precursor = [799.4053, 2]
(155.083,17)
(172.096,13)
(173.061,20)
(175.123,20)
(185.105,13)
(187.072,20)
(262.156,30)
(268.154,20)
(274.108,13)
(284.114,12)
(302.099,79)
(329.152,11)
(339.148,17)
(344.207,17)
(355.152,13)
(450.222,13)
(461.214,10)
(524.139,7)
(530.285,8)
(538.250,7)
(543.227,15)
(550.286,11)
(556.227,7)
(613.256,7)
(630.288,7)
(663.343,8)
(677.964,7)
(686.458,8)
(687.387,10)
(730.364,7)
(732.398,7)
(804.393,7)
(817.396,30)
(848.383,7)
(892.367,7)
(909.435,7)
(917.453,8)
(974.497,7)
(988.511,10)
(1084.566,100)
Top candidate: DGEIVPGLPTLEDSR
Certainty: 90%
Next best: none
Mods: none
Molecular formula: C68H112N18O26
Precursor mass error: -2.2 ppm
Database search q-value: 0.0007
Species: Corynebacterium glutamicum
Neutral mass: 1596.796 Da
Identified fragments:
(155.083,17) "none"
(172.096,13) "none"
(173.061,20) "none"
(175.123,20) "none"
(185.105,13) "none"
(187.072,20) "none"
(262.156,30) "y2"
(268.154,20) "none"
(274.108,13) "a3"
(284.114,12) "none"
(302.099,79) "b3"
(329.152,11) "none"
(339.148,17) "none"
(344.207,17) "none"
(355.152,13) "none"
(450.222,13) "none"
(461.214,10) "none"
(524.139,7) "none"
(530.285,8) "none"
(538.250,7) "none"
(543.227,15) "none"
(550.286,11) "none"
(556.227,7) "none"
(613.256,7) "none"
(630.288,7) "none"
(663.343,8) "none"
(677.964,7) "none"
(686.458,8) "none"
(687.387,10) "none"
(730.364,7) "none"
(732.398,7) "none"
(804.393,7) "none"
(817.396,30) "y7"
(848.383,7) "none"
(892.367,7) "none"
(909.435,7) "none"
(917.453,8) "none"
(974.497,7) "none"
(988.511,10) "none"
(1084.566,100) "y10"

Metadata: This one is from Corynebacterium glutamicum ATCC 13032. Recorded for this sample: strain: ATCC 13032; genotype: wild type; material: cells; medium: glucose minimal medium; time: late exponential phase; treatment: regular iron; dose: 36 µM iron. Digestion of the proteins employed trypsin. Instrument = TripleTOF 6600.